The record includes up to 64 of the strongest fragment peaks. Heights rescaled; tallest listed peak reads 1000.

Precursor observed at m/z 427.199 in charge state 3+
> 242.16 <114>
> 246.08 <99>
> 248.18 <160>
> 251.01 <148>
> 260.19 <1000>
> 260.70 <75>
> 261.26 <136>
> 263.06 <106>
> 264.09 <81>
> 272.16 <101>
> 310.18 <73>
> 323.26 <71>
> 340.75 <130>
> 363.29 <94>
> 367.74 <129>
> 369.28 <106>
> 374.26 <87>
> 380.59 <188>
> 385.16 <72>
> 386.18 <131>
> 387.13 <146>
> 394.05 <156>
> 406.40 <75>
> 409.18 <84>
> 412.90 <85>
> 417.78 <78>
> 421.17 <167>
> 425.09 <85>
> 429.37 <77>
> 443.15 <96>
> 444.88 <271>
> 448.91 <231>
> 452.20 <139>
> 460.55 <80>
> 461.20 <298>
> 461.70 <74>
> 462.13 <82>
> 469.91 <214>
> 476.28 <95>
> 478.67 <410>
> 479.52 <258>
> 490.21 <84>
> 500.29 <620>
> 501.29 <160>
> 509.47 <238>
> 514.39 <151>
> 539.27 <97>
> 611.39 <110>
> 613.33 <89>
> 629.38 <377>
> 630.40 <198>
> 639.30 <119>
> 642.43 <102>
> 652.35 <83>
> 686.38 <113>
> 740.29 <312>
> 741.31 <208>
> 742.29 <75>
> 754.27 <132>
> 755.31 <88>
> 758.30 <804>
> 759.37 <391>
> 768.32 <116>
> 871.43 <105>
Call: DM[Oxidation]EELRDDIK
Confidence: secure, 98%
PTMs: oxidation on M2
Molecular formula: C51H86N14O22S
Theoretical neutral mass: 1278.5762 Da
Explained intensity: 20%
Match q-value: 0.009
Order taken from the database: D1-M2, E3-R6, I9-K10
Peak identities:
> 242.16 <114> "y2-H2O"
> 246.08 <99> "?"
> 248.18 <160> "?"
> 251.01 <148> "?"
> 260.19 <1000> "y2"
> 260.70 <75> "?"
> 261.26 <136> "?"
> 263.06 <106> "b2"
> 264.09 <81> "?"
> 272.16 <101> "?"
> 310.18 <73> "?"
> 323.26 <71> "?"
> 340.75 <130> "?"
> 363.29 <94> "?"
> 367.74 <129> "?"
> 369.28 <106> "?"
> 374.26 <87> "?"
> 380.59 <188> "?"
> 385.16 <72> "?"
> 386.18 <131> "?"
> 387.13 <146> "?"
> 394.05 <156> "?"
> 406.40 <75> "?"
> 409.18 <84> "?"
> 412.90 <85> "?"
> 417.78 <78> "?"
> 421.17 <167> "?"
> 425.09 <85> "?"
> 429.37 <77> "?"
> 443.15 <96> "?"
> 444.88 <271> "?"
> 448.91 <231> "?"
> 452.20 <139> "?"
> 460.55 <80> "?"
> 461.20 <298> "?"
> 461.70 <74> "?"
> 462.13 <82> "?"
> 469.91 <214> "?"
> 476.28 <95> "?"
> 478.67 <410> "?"
> 479.52 <258> "?"
> 490.21 <84> "y4"
> 500.29 <620> "y8-H2O++"
> 501.29 <160> "?"
> 509.47 <238> "y8++"
> 514.39 <151> "?"
> 539.27 <97> "?"
> 611.39 <110> "?"
> 613.33 <89> "?"
> 629.38 <377> "?"
> 630.40 <198> "?"
> 639.30 <119> "?"
> 642.43 <102> "?"
> 652.35 <83> "?"
> 686.38 <113> "?"
> 740.29 <312> "?"
> 741.31 <208> "?"
> 742.29 <75> "?"
> 754.27 <132> "?"
> 755.31 <88> "?"
> 758.30 <804> "?"
> 759.37 <391> "?"
> 768.32 <116> "?"
> 871.43 <105> "?"

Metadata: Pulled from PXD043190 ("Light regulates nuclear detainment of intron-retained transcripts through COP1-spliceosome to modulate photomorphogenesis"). The specimen is from Arabidopsis thaliana. Enzyme used for proteolysis: trypsin. Mass spectrometer: Orbitrap Fusion. Fragmentation method: HCD. MS2 resolution: low (0.5 m/z tolerance).